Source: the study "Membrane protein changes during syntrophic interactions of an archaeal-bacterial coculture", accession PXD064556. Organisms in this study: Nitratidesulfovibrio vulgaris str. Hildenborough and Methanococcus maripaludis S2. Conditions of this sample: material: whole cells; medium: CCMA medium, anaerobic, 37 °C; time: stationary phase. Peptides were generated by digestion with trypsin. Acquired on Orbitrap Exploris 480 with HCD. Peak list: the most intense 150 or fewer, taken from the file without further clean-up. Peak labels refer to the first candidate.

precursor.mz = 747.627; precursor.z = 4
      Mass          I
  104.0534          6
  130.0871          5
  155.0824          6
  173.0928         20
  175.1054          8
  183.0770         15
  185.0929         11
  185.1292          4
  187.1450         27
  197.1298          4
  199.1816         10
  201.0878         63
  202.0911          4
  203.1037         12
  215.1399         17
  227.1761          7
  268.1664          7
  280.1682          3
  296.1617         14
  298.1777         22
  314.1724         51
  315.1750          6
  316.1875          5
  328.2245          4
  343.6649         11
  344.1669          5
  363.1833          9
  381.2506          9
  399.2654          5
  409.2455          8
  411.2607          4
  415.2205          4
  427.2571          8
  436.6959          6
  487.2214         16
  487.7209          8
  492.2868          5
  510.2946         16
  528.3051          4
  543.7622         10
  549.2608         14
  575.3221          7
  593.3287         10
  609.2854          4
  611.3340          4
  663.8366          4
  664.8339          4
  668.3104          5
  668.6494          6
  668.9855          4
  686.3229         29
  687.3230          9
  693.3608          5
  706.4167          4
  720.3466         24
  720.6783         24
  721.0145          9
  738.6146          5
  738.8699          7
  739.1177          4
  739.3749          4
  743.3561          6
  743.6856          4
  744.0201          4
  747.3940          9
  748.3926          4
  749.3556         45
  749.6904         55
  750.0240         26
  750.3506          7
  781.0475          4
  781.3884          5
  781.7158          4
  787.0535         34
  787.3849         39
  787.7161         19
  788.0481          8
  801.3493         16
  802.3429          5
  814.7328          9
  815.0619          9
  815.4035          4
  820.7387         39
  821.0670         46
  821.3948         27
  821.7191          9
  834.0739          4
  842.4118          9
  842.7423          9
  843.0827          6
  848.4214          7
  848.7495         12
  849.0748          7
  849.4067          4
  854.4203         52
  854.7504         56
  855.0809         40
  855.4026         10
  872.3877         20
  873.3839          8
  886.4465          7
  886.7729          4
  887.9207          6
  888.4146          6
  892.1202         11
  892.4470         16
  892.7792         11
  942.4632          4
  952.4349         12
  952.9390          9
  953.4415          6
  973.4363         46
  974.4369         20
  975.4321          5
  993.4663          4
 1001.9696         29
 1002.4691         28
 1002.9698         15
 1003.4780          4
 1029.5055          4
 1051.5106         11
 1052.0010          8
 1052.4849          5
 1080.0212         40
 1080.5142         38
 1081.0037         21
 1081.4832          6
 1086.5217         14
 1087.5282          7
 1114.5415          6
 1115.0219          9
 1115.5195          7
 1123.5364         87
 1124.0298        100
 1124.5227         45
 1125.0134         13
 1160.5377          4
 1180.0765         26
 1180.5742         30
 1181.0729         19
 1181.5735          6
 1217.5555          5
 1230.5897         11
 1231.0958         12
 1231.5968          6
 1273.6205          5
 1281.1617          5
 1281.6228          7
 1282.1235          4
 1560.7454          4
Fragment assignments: y3 = 363.1833, y4 = 549.2608, y5 = 686.3229, y5(2+) = 343.6649, y6 = 801.3493, y7 = 872.3877, y7(2+) = 436.6959, y8 = 973.4363, y8(2+) = 487.2214, y9 = 1086.5217, y9(2+) = 543.7622, y10 = 1217.5555, y10(2+) = 609.2854, y15(2+) = 887.9207, y16(2+) = 952.4349, y17(2+) = 1001.9696, y17(3+) = 668.3104, y18(2+) = 1051.5106, y19(2+) = 1080.0212, y19(3+) = 720.3466, y20(2+) = 1123.5364, y20(3+) = 749.3556, y21(2+) = 1180.0765, y21(3+) = 787.0535, y22(2+) = 1230.5897, y22(3+) = 820.7387, y23(3+) = 854.4203, y24(3+) = 892.1202, b2 = 201.0878, b3 = 314.1724, b4 = 427.2571, b5 = 528.3051, y17-17(2+) = 993.4663, y20-17(2+) = 1115.0219, b2-18 = 183.0770, b3-18 = 296.1617, b4-18 = 409.2455, b5-18 = 510.2946, b6-18 = 611.3340, a2 = 173.0928, a4 = 399.2654, internal TT-18 = 185.0929, internal AL = 185.1292, internal LT-28 = 187.1450, internal LT-18 = 197.1298, internal LL-28 = 199.1816, internal TT = 203.1037, internal LT = 215.1399, internal LL = 227.1761, internal LTT-18 = 298.1777, internal LTT = 316.1875, internal LLT = 328.2245, immonium M = 104.0534, b2 13C = 202.0911, b3 13C = 315.1750, y5(2+) 13C = 344.1669, y8(2+) 13C = 487.7209, y17(3+) 13C = 668.6494, y17(3+) 13C2 = 668.9855, y5 13C = 687.3230, y19(3+) 13C = 720.6783, y19(3+) 13C2 = 721.0145, y20(3+) 13C = 749.6904, y20(3+) 13C2 = 750.0240, y21(3+) 13C = 787.3849, y21(3+) 13C2 = 787.7161, y21(3+) 13C3 = 788.0481, y22(3+) 13C = 821.0670, y22(3+) 13C2 = 821.3948, y23(3+) 13C = 854.7504, y23(3+) 13C2 = 855.0809, y7 13C = 873.3839, y15(2+) 13C = 888.4146, y24(3+) 13C = 892.4470, y24(3+) 13C2 = 892.7792, y16(2+) 13C = 952.9390, y16(2+) 13C2 = 953.4415, y8 13C = 974.4369, y8 13C2 = 975.4321, y17(2+) 13C = 1002.4691, y17(2+) 13C2 = 1002.9698, y17(2+) 13C3 = 1003.4780, y19(2+) 13C = 1080.5142, y9 13C = 1087.5282, y20-17(2+) 13C = 1115.5195, y20(2+) 13C = 1124.0298, y20(2+) 13C2 = 1124.5227, y21(2+) 13C = 1180.5742, y21(2+) 13C2 = 1181.0729, y21(2+) 13C3 = 1181.5735, y22(2+) 13C = 1231.0958, y22(2+) 13C2 = 1231.5968
Best candidate: EALLTTLSGVVEREQGSMITADHWGMR (confidence 99%)
PTMs: none
Matched intensity: 83%
Backbone bonds with an ion: 19 of 26
Order not shown by the fragments: E1-A2, R13-S17, G25-R27